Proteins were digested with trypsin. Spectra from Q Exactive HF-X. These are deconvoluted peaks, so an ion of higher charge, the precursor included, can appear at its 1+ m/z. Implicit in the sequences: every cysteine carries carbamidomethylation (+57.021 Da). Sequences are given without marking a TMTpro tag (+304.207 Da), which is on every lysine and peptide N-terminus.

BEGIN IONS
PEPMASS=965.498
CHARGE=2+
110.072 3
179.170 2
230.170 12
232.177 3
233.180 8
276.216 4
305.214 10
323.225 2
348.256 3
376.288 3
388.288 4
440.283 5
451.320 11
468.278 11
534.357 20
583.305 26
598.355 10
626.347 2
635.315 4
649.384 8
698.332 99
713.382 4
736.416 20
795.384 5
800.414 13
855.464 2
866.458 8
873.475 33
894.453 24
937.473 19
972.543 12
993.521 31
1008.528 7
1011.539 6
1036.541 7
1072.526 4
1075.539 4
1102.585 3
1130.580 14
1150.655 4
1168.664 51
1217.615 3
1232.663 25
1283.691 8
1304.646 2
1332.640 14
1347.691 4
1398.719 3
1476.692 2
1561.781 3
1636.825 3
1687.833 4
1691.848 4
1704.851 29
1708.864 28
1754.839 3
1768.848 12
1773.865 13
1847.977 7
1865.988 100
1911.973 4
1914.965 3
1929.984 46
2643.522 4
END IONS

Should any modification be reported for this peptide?
Yes. Present: oxidation on M10.

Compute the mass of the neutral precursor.
With 1.00728 as the proton mass, (m/z − 1.00728) × 2 = 1928.981 Da.

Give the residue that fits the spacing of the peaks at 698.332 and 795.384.
The residue matching the gap of 97.052 is proline (P), residue mass 97.053.

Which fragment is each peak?
| m/z | ion |
|---|---|
| 451.320 | y1 |
| 598.355 | y2 |
| 713.382 | y3 |
| 800.414 | y4 |
| 937.473 | y5 |
| 1036.541 | y6 |
| 1232.663 | y8 |
| 1347.691 | y9 |
| 468.278 | b1 |
| 583.305 | b2 |
| 698.332 | b3 |
| 795.384 | b4 |
| 894.453 | b5 |
| 993.521 | b6 |
| 1130.580 | b7 |
| 1217.615 | b8 |
| 1332.640 | b9 |
| 534.357 | y2-CH4SO |
| 649.384 | y3-CH4SO |
| 736.416 | y4-CH4SO |
| 873.475 | y5-CH4SO |
| 972.543 | y6-CH4SO |
| 1168.664 | y8-CH4SO |
| 1283.691 | y9-CH4SO |
| 1398.719 | y10-CH4SO |
| 440.283 | a1 |
| 866.458 | a5 |
| 1102.585 | a7 |
| 1304.646 | a9 |
| 1929.984 | precursor |
| 635.315 | internal PVVHSD |
| 110.072 | imm(H) |
| 305.214 | whole tag |

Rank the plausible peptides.
YDDPVVHSDM(ox)K, probability 0.99

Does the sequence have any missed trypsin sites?
None.

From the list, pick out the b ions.
b1, b2, b3, b4, b5, b6, b7, b8 and b9.